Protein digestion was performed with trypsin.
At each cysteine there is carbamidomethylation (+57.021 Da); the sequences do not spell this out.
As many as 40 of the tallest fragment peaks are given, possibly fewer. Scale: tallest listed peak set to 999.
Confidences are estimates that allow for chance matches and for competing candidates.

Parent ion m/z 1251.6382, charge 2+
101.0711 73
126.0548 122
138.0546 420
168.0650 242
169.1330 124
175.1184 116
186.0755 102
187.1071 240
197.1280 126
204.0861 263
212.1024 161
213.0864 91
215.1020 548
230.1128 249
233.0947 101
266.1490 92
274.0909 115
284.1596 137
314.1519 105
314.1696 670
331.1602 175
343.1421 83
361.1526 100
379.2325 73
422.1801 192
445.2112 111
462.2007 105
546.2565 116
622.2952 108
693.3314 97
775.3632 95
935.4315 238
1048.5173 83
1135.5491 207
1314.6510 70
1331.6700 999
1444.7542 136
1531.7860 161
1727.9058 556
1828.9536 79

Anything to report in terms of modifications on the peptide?
Modifications to report: none.

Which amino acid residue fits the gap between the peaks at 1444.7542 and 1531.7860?
A difference of 87.0318 is observed; it matches serine (S), residue mass 87.0320.

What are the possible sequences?
DVVMTQTPVSLPVSLGGQASISCR - 99%

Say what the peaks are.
[(101.0711, "imm(Q)"), (169.1330, "internal PV-CO"), (175.1184, "y1+"), (187.1071, "a2+"), (197.1280, "internal PV"), (212.1024, "internal TQ-H2O"), (215.1020, "b2+"), (230.1128, "internal TQ"), (233.0947, "internal MT"), (266.1490, "internal PVS-H2O"), (284.1596, "internal PVS"), (314.1696, "b3+"), (331.1602, "internal TQT"), (343.1421, "internal MTQ-H2O"), (361.1526, "internal MTQ"), (422.1801, "y3+"), (445.2112, "b4+"), (462.2007, "internal MTQT"), (546.2565, "b5+"), (622.2952, "y5+"), (693.3314, "y6+"), (775.3632, "b7+"), (935.4315, "y9+"), (1048.5173, "y10+"), (1135.5491, "y11+"), (1314.6510, "y13-NH3+"), (1331.6700, "y13+"), (1444.7542, "y14+"), (1531.7860, "y15+"), (1727.9058, "y17+"), (1828.9536, "y18+")]

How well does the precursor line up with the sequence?
0.0 ppm, based on a calculated m/z of 1251.6382.

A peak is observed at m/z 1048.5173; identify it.
Ion: y10+. m/z: 1048.5173. Corresponds to the last 10 residues (LGGQASISCR), charge 1+.

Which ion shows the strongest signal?
Ion: y13+. m/z: 1331.6700. Corresponds to the last 13 residues (PVSLGGQASISCR), charge 1+.

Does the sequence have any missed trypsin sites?
Missed sites: 0.